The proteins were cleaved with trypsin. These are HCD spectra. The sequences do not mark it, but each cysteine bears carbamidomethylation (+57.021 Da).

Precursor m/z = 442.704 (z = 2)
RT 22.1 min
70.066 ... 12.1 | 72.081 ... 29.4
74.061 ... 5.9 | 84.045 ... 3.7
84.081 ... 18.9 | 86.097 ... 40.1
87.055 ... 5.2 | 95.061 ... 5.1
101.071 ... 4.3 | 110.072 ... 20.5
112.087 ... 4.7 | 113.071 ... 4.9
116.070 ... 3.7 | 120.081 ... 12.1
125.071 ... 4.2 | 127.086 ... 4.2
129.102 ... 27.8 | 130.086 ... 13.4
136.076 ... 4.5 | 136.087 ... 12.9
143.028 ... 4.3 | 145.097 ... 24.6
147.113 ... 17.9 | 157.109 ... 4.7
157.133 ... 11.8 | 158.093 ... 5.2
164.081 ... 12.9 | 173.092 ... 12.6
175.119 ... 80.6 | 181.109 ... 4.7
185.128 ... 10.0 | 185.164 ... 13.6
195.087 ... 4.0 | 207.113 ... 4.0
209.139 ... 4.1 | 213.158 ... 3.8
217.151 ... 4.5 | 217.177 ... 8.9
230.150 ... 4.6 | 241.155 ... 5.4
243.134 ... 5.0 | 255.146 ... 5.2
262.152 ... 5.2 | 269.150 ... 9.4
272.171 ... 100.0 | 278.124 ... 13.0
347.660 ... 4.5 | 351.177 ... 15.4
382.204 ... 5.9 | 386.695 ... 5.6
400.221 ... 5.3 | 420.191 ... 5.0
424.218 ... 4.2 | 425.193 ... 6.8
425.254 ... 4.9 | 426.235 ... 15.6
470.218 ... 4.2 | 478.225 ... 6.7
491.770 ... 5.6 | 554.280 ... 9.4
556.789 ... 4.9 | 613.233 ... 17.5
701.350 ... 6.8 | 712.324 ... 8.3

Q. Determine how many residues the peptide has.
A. 7 amino acid residues.

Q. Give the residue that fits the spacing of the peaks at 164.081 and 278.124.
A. Measured gap 114.043 versus residue mass 114.043: a match to asparagine (N).

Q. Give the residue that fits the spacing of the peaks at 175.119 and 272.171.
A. The gap is 97.052, which matches proline (P), residue mass 97.053.

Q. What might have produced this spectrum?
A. [Delta:H(2)C(2)]-HNGYDPR
Estimated probability: 85%

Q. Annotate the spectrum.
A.
175.12,y1
272.17,y2
164.08,b1
278.12,b2
613.23,b5
157.11,y1-H2O
158.09,y1-NH3
255.15,y2-NH3
136.09,a1
70.07,P immonium
87.06,N immonium
110.07,H immonium
112.09,R-NH3 immonium
136.08,Y immonium

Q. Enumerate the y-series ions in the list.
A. y1 and y2.

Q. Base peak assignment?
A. The signal at m/z 272.171 corresponds to y2, namely the last 2 residues (PR), charge 1+.

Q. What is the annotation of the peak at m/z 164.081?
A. mz=164.081; ion=b1; description=the first residue (H), charge 1+

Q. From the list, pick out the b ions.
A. b1, b2 and b5.